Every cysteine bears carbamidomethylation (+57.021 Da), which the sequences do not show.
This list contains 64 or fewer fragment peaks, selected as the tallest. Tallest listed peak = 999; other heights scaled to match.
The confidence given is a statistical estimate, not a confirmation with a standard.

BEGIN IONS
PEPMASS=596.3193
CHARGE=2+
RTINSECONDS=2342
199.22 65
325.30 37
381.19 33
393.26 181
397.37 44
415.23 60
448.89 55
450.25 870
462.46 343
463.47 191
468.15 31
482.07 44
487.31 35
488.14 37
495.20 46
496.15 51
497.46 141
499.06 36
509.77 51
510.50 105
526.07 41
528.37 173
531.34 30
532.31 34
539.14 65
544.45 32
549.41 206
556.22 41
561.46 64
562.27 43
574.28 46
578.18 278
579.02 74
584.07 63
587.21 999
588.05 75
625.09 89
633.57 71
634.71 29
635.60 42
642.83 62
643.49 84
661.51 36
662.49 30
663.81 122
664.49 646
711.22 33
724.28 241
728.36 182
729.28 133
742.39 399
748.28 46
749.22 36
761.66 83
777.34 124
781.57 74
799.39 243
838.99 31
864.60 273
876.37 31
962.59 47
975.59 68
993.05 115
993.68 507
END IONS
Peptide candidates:
  VVESLDVGPDR[+6.0201] [99%]
Modifications: a heavy SILAC label on R11 | Theoretical neutral mass: 1190.6238 Da | Mass error: +0.2 ppm | Intensity explained: 65% | Bonds covered: 7 of 10 | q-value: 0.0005 | Species: Mus musculus | Order not shown by the fragments: P9-R11
Identified fragments: 587.21 [precursor-H2O++], 450.25 [y4], 664.49 [y6], 993.68 [y9], 742.39 [b7], 864.60 [y8], 799.39 [b8], 724.28 [b7-H2O], 549.41 [y5], 393.26 [y3], 528.37 [b5], 497.46 [y9++], 777.34 [y7], 510.50 [b5-H2O], 643.49 [b6], 781.57 [b8-H2O], 975.59 [y9-H2O], 199.22 [b2], 415.23 [b4], 397.37 [b4-H2O], 532.31 [y5-NH3], 531.34 [y5-H2O]

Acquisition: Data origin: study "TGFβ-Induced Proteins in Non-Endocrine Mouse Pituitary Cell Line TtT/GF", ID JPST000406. Sample origin: Mus musculus. Cleaved with trypsin. Tandem mass spectra were obtained on LTQ Orbitrap. Fragments were measured at unit resolution, so match them within 0.5 m/z.